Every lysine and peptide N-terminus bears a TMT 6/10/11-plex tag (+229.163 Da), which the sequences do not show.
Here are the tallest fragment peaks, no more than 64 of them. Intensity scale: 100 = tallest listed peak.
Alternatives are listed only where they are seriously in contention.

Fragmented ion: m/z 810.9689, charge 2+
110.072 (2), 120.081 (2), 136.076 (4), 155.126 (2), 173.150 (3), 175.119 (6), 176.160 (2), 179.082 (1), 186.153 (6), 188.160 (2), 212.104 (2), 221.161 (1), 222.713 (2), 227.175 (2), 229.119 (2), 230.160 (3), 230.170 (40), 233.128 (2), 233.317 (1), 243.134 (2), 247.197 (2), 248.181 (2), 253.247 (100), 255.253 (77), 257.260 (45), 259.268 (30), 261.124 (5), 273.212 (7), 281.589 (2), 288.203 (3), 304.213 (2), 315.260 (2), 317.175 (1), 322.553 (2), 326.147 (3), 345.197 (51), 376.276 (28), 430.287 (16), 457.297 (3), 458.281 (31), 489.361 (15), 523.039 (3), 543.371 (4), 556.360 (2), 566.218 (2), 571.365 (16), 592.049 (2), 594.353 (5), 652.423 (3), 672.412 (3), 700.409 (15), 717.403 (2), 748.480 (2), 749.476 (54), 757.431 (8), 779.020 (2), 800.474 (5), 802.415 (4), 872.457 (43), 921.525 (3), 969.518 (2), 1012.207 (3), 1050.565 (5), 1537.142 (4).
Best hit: DLLEGDPYLK
Reliability: low
Alternatives: DILEGDPYLK - low
Leucine and isoleucine cannot be told apart here.
Assignments (top candidate):
110.072 (2) [unknown], 120.081 (2) [unknown], 136.076 (4) [imm. Y], 155.126 (2) [unknown], 173.150 (3) [unknown], 175.119 (6) [unknown], 176.160 (2) [unknown], 179.082 (1) [unknown], 186.153 (6) [unknown], 188.160 (2) [unknown], 212.104 (2) [unknown], 221.161 (1) [unknown], 222.713 (2) [unknown], 227.175 (2) [internal-LL], 229.119 (2) [unknown], 230.160 (3) [unknown], 230.170 (40) [intact tag], 233.128 (2) [internal-PY-CO], 233.317 (1) [unknown], 243.134 (2) [internal-LE], 247.197 (2) [unknown], 248.181 (2) [unknown], 253.247 (100) [unknown], 255.253 (77) [unknown], 257.260 (45) [unknown], 259.268 (30) [unknown], 261.124 (5) [internal-PY], 273.212 (7) [unknown], 281.589 (2) [unknown], 288.203 (3) [unknown], 304.213 (2) [unknown], 315.260 (2) [unknown], 317.175 (1) [unknown], 322.553 (2) [unknown], 326.147 (3) [unknown], 345.197 (51) [b1], 376.276 (28) [y1], 430.287 (16) [a2], 457.297 (3) [unknown], 458.281 (31) [b2], 489.361 (15) [y2], 523.039 (3) [unknown], 543.371 (4) [a3], 556.360 (2) [unknown], 566.218 (2) [unknown], 571.365 (16) [b3], 592.049 (2) [unknown], 594.353 (5) [unknown], 652.423 (3) [y3], 672.412 (3) [a4], 700.409 (15) [b4], 717.403 (2) [unknown], 748.480 (2) [unknown], 749.476 (54) [y4], 757.431 (8) [b5], 779.020 (2) [unknown], 800.474 (5) [unknown], 802.415 (4) [unknown], 872.457 (43) [b6], 921.525 (3) [y6], 969.518 (2) [b7], 1012.207 (3) [unknown], 1050.565 (5) [y7], 1537.142 (4) [unknown].

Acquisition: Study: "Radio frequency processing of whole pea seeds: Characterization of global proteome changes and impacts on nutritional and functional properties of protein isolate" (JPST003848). Sample: Lathyrus oleraceus subsp. oleraceus. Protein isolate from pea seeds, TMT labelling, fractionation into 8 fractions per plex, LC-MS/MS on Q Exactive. The sample: material: seed protein isolate. Proteins were subjected to digestion with trypsin. Spectra were acquired on Q Exactive.